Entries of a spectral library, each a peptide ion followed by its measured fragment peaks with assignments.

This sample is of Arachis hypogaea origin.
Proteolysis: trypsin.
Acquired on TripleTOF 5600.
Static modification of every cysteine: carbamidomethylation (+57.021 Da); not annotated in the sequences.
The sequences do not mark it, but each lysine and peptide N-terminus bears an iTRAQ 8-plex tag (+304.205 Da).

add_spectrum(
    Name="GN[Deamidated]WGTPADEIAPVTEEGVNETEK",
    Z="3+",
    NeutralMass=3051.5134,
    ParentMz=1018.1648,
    peakList=[(141.098, 0.317), (143.105, 0.195), (145.107, 0.195), (147.111, 0.185), (159.098, 0.192), (169.135, 0.297), (197.132, 0.336), (201.178, 0.209), (201.187, 0.295), (205.188, 0.220), (219.192, 0.215), (280.173, 0.195), (284.132, 0.482), (288.196, 0.176), (305.201, 0.137), (323.227, 0.137), (342.143, 0.220), (360.144, 0.176), (362.233, 0.269, "b1"), (369.210, 0.156, "internal APVT"), (413.174, 0.299), (414.169, 0.156), (427.225, 0.181), (451.317, 0.719, "y1"), (477.253, 1.000, "b2"), (477.272, 0.397), (480.254, 0.156), (498.250, 0.162), (548.355, 0.137), (580.358, 0.195, "y2"), (613.283, 0.256, "internal PVTEEG"), (645.407, 0.221), (663.311, 0.137), (663.351, 0.345, "b3"), (681.393, 0.198), (684.350, 0.137), (720.349, 0.274, "b4"), (777.384, 0.235), (793.421, 0.181, "y4-17"), (803.377, 0.313), (803.414, 0.137, "b5-18"), (810.446, 0.279, "y4"), (821.401, 0.438, "b5"), (821.425, 0.295), (822.387, 0.157), (907.444, 0.221), (924.487, 0.395, "y5"), (965.447, 0.286), (989.492, 0.240, "b7"), (1023.545, 0.156, "y6"), (1080.542, 0.302), (1080.583, 0.180, "y7"), (1104.537, 0.178, "b8"), (1105.512, 0.142), (1209.626, 0.240, "y8"), (1233.533, 0.382), (1233.544, 0.147), (1233.563, 0.219, "b9"), (1233.585, 0.395), (1346.659, 0.198, "b10"), (1399.656, 0.142, "b11-18"), (1417.635, 0.142), (1417.675, 0.604, "b11"), (1545.890, 0.149)]
)
Match probability: 0.99